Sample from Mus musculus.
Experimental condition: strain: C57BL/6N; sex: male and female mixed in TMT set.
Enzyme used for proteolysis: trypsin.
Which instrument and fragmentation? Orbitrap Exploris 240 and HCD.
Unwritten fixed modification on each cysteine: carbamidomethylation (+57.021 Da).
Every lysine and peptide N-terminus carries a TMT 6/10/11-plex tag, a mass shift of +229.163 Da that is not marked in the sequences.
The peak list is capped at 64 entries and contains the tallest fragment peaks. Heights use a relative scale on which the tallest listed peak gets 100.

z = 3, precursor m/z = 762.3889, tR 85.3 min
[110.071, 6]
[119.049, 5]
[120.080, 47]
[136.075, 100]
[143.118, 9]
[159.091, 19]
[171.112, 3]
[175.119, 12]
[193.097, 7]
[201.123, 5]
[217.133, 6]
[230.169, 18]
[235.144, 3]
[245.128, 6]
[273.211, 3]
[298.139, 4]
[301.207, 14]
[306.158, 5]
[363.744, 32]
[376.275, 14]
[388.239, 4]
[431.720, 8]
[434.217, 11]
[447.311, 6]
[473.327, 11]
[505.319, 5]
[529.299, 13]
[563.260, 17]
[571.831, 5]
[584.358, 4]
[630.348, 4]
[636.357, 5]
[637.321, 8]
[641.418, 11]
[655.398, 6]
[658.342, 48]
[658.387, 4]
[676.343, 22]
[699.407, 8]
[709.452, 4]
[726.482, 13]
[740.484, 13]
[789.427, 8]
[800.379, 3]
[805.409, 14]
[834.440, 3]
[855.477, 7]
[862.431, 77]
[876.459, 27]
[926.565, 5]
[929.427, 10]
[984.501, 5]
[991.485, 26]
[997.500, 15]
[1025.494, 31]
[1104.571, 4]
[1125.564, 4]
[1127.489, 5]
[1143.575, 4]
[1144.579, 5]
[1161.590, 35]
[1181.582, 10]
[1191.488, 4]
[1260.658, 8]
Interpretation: APMEFGYVGIDSILEQMR
Probability: 0.99
Share of listed intensity explained: 69% | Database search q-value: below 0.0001 | Protein: Septin-9 (Septin9, Q80UG5) | Protein positions: 270-287 | Measured neutral mass: 2284.145 Da | Residues whose order the peaks leave open: P2-M3
Fragment matches: {"y1 +R": 175.119, "y2 +M": 306.158, "y3 +Q": 434.217, "y4 +E": 563.260, "y5 +L": 676.343, "y6 +I": 789.427, "y7 +S": 876.459, "y8 +D": 991.485, "y9 +I": 1104.571, "y10 +G": 1161.590, "y11 +V": 1260.658, "b1 +A": 301.207, "b3 +PM": 529.299, "b4 +E": 658.342, "b5 +F": 805.409, "b6 +G": 862.431, "b7 +Y": 1025.494, "b9 +VG": 1181.582, "y10-H2O": 1143.575, "a1": 273.211, "a4": 630.348, "a6": 834.440, "a7": 997.500, "int(GI-CO)": 143.118, "int(GI)": 171.112, "int(SI)": 201.123, "Imm-F": 120.080, "Imm-Y": 136.075, "intact tag": 230.169, "y10-H2O iso1": 1144.579}
Probable co-eluting peptide: FMEYEM[Oxidation]DLTFVGVVGMLDPPRK, 4+, precursor 762.90. Ions: y1 376.275, b3 637.321, y4 726.482, b4 800.379, b5 929.427, b7 1191.488